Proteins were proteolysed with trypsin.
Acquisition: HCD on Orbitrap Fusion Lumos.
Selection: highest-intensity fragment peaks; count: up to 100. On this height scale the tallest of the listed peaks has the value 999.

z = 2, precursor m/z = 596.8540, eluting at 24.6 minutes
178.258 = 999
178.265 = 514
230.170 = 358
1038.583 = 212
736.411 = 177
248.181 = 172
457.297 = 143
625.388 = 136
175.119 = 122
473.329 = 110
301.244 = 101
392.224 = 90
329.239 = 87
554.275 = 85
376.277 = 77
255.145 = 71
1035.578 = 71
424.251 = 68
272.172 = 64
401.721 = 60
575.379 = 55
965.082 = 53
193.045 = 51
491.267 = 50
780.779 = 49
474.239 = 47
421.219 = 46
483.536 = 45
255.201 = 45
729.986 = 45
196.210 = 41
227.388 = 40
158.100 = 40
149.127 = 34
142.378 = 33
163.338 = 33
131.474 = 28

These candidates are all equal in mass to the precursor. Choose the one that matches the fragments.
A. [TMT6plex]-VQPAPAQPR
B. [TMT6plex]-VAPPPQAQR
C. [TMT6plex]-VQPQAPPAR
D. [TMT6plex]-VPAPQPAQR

[TMT6plex]-VQPAPAQPR, candidate A.

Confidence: 0.98
Peak assignments:
  175.12 y1
  230.17 intact tag
  255.15 y2-NH3
  272.17 y2
  301.24 a1
  329.24 b1
  457.30 b2
  625.39 b4
  736.41 y7